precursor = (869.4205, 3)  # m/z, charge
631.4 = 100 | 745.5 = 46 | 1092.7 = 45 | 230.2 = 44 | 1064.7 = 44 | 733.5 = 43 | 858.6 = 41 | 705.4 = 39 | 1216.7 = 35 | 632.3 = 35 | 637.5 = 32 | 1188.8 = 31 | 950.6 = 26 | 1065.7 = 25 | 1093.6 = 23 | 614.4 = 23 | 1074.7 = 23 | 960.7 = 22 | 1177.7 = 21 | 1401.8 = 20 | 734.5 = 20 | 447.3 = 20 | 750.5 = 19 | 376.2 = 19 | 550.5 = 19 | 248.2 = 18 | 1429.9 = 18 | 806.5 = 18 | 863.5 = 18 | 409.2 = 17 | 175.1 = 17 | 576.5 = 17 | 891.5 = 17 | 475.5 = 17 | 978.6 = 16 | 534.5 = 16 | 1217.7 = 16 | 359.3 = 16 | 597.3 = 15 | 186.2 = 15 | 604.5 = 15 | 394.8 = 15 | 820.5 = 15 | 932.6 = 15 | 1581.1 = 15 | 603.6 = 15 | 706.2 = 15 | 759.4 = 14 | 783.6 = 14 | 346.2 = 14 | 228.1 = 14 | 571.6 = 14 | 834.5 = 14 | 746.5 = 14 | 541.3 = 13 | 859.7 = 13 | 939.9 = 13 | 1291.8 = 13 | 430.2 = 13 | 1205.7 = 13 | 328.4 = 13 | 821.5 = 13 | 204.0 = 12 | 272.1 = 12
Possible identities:
1. [+229.1629]-STGTETGSNINVNS[+27.9949]ELNPSTGNR [0.35]
2. [+229.1629]-STGTETGS[+27.9949]NINVNSELNPSTGNR [0.25]
3. [+229.1629]-STGTET[+27.9949]GSNINVNSELNPSTGNR [0.10]
4. [+229.1629]-STGT[+27.9949]ETGSNINVNSELNPSTGNR [0.05]
The fragments leave the site open.
Precursor neutral mass: 2605.240 Da
Peak identities under the best match:
328.4	y3-H2O
346.2	y3
447.3	y4
475.5	b3
534.5	y5
576.5	b4
614.4	y6-NH3
631.4	y6
632.3	y6 iso1
637.5	b11-H2O²⁺
705.4	b5
706.2	b5 iso1
745.5	y7
746.5	y7 iso1
806.5	b6
858.6	y8
859.7	y8 iso1
863.5	b7
932.6	b8-H2O
950.6	b8
1064.7	b9
1065.7	b9 iso1
1177.7	b10
1216.7	y11 or b22²⁺
1291.8	b11
1429.9	y13

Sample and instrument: The sample analysed here came from Homo sapiens. Digestion enzyme: trypsin. The peptide ions were fragmented by HCD; the mass spectrometer was Orbitrap Fusion. Fragments were measured at unit resolution, so match them within 0.5 m/z.